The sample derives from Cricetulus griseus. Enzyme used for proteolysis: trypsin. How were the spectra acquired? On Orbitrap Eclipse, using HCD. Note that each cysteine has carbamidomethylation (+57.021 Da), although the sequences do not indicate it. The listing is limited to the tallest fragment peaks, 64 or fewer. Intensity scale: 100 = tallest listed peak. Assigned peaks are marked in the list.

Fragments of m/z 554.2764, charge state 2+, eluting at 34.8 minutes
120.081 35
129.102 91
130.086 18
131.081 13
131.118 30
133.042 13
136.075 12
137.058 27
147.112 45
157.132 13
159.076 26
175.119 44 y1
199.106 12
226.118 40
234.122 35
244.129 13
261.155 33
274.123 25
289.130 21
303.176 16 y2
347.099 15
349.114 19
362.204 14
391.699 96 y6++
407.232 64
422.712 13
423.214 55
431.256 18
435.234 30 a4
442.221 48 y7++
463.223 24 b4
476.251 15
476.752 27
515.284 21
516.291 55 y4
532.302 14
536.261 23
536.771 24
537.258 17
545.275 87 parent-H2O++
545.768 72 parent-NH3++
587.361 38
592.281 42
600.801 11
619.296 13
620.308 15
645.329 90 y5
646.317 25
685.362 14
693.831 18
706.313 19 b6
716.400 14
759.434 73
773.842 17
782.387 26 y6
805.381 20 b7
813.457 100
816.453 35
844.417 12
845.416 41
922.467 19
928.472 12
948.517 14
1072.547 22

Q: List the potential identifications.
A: {"[Gln->pyro-Glu]-QLTHENVQR": 0.99}

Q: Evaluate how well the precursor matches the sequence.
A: The error is -7.8 ppm, given a calculated m/z of 554.2807.

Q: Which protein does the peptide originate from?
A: Splicing factor 3A subunit 3 (Sf3a3, G3HE04), residues 339 to 347.

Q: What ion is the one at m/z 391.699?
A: At m/z 391.699 the ion is y6++, which denotes the last 6 residues (HENVQR), charge 2+.

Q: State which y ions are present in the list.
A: y1, y2, y4, y5, y6 and y7.